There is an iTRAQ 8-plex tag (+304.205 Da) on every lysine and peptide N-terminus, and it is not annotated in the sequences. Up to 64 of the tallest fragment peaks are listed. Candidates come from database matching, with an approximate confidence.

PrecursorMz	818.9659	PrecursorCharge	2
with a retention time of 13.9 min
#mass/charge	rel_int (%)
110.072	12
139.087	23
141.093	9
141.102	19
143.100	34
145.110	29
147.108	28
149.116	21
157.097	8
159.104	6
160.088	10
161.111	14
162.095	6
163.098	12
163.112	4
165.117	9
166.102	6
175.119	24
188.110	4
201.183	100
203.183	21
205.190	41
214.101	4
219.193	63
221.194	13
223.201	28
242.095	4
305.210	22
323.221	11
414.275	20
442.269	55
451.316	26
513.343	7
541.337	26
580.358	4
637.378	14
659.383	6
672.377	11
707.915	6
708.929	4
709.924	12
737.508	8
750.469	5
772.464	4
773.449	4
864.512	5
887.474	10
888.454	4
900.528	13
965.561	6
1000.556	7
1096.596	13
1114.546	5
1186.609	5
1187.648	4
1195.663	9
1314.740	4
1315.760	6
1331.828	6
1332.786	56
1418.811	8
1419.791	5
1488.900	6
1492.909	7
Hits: {"HVMTNLGEK": 0.99}
Mods: only the fixed ones | Monoisotopic mass: 1635.9228 Da | Error: -3.4 ppm | Explained intensity: 26% | Bonds covered: 8 of 8 | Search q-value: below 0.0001 | Species: Acanthochromis polyacanthus | Neutral mass: 1635.917 Da
Assignments: 451.316 -> y1, 580.358 -> y2, 637.378 -> y3, 750.469 -> y4, 864.512 -> y5, 965.561 -> y6, 1096.596 -> y7, 1195.663 -> y8, 442.269 -> b1, 541.337 -> b2, 672.377 -> b3, 887.474 -> b5, 1000.556 -> b6, 1186.609 -> b8, 414.275 -> a1, 513.343 -> a2, 110.072 -> imm H, 305.210 -> tag ion

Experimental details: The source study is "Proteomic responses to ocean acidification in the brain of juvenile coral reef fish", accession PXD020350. This one is from Acanthochromis polyacanthus. Sample details: material: whole brain; time: juvenile, 5 weeks old; extract: protein, tryptic peptides, SCX fractionated; mixed channels: control and elevated CO2 (short-term, long-term, inter-generational) for sensitive and tolerant parental phenotypes. Digestion of the proteins employed trypsin. Instrument for these spectra: Q Exactive HF.